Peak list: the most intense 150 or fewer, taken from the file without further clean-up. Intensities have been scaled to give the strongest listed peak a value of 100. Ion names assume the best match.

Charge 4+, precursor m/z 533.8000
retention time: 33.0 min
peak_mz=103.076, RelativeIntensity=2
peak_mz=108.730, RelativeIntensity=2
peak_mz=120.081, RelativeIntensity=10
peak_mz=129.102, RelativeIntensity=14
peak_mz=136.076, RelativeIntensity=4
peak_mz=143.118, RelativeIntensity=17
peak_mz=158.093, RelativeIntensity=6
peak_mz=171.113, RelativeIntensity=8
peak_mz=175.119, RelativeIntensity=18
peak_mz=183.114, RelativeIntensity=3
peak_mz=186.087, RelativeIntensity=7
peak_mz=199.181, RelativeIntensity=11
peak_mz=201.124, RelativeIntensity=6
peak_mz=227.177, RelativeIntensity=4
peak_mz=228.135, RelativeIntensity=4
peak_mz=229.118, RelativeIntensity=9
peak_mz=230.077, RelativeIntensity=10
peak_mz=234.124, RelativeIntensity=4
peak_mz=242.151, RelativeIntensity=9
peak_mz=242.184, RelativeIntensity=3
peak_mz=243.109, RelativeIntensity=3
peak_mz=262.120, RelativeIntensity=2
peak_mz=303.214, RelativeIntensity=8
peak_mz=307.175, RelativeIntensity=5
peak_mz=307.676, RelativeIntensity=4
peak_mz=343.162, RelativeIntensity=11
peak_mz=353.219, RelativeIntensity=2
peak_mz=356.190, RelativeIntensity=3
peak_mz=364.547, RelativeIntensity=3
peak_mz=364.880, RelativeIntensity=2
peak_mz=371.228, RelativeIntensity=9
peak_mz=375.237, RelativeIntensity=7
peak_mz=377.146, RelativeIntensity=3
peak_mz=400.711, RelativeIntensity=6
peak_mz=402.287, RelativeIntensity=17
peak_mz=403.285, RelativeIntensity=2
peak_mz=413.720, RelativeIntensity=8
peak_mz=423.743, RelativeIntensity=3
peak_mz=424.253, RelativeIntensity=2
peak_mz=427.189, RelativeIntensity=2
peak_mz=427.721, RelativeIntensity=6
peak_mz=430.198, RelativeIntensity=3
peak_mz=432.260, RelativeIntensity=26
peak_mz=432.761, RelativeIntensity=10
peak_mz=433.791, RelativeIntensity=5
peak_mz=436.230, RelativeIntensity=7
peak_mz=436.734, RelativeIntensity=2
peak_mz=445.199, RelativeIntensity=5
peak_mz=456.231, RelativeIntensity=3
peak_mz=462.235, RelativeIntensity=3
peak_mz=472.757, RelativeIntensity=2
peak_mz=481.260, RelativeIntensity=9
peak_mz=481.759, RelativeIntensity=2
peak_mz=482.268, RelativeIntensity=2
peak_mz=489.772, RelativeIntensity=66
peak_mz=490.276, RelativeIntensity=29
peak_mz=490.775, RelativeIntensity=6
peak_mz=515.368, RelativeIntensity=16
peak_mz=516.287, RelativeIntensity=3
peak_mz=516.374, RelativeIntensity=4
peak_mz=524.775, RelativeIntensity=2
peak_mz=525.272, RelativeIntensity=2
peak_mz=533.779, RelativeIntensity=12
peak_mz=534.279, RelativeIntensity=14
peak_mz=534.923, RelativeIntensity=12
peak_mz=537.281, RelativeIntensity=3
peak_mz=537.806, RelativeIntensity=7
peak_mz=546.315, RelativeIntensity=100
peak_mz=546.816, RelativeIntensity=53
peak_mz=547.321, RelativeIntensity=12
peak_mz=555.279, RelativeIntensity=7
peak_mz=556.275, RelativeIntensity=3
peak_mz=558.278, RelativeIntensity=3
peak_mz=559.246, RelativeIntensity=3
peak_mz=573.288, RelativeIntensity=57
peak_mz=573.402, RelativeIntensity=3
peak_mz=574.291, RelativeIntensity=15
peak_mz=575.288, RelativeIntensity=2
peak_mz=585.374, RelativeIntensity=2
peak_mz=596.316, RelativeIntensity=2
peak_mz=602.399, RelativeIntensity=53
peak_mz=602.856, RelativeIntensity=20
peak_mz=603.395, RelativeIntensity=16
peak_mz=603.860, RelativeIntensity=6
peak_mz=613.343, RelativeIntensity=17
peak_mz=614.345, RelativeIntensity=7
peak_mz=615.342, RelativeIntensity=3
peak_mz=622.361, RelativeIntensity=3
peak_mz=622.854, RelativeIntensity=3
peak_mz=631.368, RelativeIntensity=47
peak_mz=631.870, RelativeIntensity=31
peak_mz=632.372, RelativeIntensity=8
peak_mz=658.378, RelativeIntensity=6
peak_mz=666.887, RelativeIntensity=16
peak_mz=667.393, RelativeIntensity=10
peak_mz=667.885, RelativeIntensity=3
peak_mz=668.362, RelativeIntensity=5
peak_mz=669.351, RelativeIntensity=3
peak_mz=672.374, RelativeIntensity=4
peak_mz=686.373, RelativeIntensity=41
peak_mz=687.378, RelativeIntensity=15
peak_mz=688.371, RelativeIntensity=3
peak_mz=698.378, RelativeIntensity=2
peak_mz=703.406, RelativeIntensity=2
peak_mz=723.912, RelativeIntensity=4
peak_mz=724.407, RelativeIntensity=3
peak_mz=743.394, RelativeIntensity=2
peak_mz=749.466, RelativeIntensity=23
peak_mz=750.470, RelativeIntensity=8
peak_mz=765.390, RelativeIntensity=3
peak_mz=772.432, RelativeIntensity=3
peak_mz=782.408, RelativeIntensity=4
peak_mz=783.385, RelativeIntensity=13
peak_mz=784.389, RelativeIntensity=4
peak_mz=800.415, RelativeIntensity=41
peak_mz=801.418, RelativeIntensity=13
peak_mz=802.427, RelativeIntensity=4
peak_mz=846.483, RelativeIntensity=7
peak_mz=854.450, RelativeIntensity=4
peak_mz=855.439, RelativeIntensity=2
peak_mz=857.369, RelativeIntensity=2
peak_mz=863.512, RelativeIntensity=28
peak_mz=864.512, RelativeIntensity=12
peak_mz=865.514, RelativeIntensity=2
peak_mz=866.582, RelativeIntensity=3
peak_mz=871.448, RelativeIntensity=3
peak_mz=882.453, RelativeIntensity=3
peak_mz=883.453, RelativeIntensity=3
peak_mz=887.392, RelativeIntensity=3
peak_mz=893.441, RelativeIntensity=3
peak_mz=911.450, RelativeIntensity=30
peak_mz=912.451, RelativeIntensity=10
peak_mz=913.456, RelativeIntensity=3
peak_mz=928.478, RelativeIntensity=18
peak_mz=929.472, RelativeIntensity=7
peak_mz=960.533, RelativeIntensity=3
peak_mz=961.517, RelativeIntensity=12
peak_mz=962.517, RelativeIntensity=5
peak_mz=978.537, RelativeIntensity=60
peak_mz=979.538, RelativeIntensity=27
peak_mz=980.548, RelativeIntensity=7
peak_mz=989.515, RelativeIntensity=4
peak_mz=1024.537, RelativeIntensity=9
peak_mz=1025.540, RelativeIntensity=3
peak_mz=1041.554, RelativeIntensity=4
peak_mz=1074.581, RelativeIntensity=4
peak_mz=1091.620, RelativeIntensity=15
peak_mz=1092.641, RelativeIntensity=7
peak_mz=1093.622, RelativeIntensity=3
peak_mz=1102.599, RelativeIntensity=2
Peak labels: 175.119 y1 | 303.214 y2 | 402.287 y3 | 515.368 y4 | 602.399 y5 | 749.466 y6 | 375.237 y6(2+) | 863.512 y7 | 432.260 y7(2+) | 978.537 y8 | 489.772 y8(2+) | 1091.620 y9 | 546.315 y9(2+) | 364.547 y9(3+) | 602.856 y10(2+) | 631.368 y11(2+) | 666.887 y12(2+) | 723.912 y13(2+) | 242.184 b2 | 371.228 b3 | 573.288 b5 | 686.373 b6 | 800.415 b7 | 400.711 b7(2+) | 871.448 b8 | 436.230 b8(2+) | 928.478 b9 | 1041.554 b10 | 158.093 y1-NH3 | 585.374 y5-NH3 | 846.483 y7-NH3 | 423.743 y7-NH3(2+) | 960.533 y8-H2O | 961.517 y8-NH3 | 481.260 y8-NH3(2+) | 537.806 y9-NH3(2+) | 622.361 y11-H2O(2+) | 622.854 y11-NH3(2+) | 658.378 y12-NH3(2+) | 353.219 b3-H2O | 555.279 b5-H2O | 668.362 b6-H2O | 669.351 b6-NH3 | 782.408 b7-H2O | 783.385 b7-NH3 | 427.721 b8-NH3(2+) | 911.450 b9-NH3 | 456.231 b9-NH3(2+) | 1024.537 b10-NH3 | 143.118 internal GL-CO | 171.113 internal GL | 183.114 internal SI-H2O | 186.087 internal NA | 199.181 internal LI-CO | 201.124 internal SI | 227.177 internal LI | 228.135 internal LN | 229.118 internal DL | 230.077 internal DN | 234.124 internal NF-CO | 242.151 internal AGL | 243.109 internal NAG | 262.120 internal NF | 343.162 internal DLN | 356.190 internal LNAG | 377.146 internal DNF | 462.235 internal NFSI | 120.081 F immonium | 364.880 y9(3+) M+1 | 432.761 y7(2+) M+1 | 436.734 b8(2+) M+1 | 481.759 y8-NH3(2+) M+1 | 490.276 y8(2+) M+1 | 490.775 y8(2+) M+2 | 516.374 y4 M+1 | 546.816 y9(2+) M+1 | 547.321 y9(2+) M+2 | 574.291 b5 M+1 | 631.870 y11(2+) M+1 | 632.372 y11(2+) M+2 | 667.393 y12(2+) M+1 | 687.378 b6 M+1 | 750.470 y6 M+1 | 784.389 b7-NH3 M+1 | 801.418 b7 M+1 | 802.427 b7 M+2 | 864.512 y7 M+1 | 865.514 y7 M+2 | 912.451 b9-NH3 M+1 | 913.456 b9-NH3 M+2 | 962.517 y8-NH3 M+1 | 979.538 y8 M+1 | 980.548 y8 M+2 | 1025.540 b10-NH3 M+1
Top candidate: KLESDLNAGLIDNFSIVKR (near certain, 99%)
Modified residues: none
Chemical formula: C94H158N26O30
Calculated mass: 2131.1637 Da
Precursor mass error: +3.4 ppm
Share of listed intensity explained: 84%
Source protein: histidine kinase (Celly_1239, F0RGN8)
Location: 241-259
Taxon: Cellulophaga lytica
Precursor neutral mass: 2131.171 Da

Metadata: Species in the dataset: Cellulophaga lytica and Pseudosulfitobacter pseudonitzschiae. The study examines how coculture on agar affects the proteomes of the marine bacteria Pseudosulfitobacter pseudonitzschiae SW and Cellulophaga lytica PlyA2, which interact through microbial hitchhiking. Monocultures of each strain and cocultures were grown on rich marine agar, with four biological replicate plates per condition, and analysed by label-free shotgun proteomics. Conditions of this sample: material: cells from agar colonies; medium: RMAR agar (1.2% agar). Digestion: trypsin. The spectra come from Orbitrap Exploris 480, and fragmentation was by HCD.